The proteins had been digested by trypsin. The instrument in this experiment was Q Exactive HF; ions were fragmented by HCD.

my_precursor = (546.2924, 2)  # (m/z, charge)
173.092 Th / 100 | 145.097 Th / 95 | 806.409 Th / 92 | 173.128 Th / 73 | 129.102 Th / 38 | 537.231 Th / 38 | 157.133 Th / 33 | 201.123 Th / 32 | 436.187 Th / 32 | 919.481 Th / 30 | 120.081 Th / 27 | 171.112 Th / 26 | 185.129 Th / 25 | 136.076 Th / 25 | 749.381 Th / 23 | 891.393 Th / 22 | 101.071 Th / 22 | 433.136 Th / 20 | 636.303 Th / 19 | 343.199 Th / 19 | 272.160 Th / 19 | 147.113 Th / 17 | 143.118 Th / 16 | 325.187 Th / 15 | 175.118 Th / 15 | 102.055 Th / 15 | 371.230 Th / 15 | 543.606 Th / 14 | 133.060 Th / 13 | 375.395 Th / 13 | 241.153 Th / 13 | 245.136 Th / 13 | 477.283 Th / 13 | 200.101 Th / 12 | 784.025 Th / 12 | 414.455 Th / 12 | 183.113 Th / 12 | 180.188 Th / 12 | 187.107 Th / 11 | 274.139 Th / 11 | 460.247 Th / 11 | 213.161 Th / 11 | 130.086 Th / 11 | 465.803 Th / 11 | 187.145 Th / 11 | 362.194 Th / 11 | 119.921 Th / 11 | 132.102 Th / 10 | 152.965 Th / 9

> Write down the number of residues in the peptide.
10 amino acid residues.

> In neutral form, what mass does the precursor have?
Neutral mass: 1090.570 Da; formula: (m/z − 1.00728) × 2.

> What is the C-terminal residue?
Lysine (K)

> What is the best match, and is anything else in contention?
TAIGLVTC[Carbamidomethyl]EK (99%)

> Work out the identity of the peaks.
173.092 = b2, 145.097 = a2, 806.409 = y7, 173.128 = int. VT-CO, 129.102 = y1-H2O, 537.231 = y4, 157.133 = int. AI-CO, 201.123 = int. VT, 436.187 = y3, 919.481 = y8, 171.112 = int. IG, 185.129 = int. AI, 749.381 = y6, 636.303 = y5, 343.199 = b4, 147.113 = y1, 143.118 = int. IG-CO, 325.187 = b4-H2O, 102.055 = imm E, 371.230 = int. GLVT, 183.113 = int. VT-H2O, 460.247 = y8(2+), 213.161 = int. LV, 130.086 = y1-NH3

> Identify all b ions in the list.
b2 and b4.

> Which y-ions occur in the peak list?
y1, y3, y4, y5, y6, y7 and y8.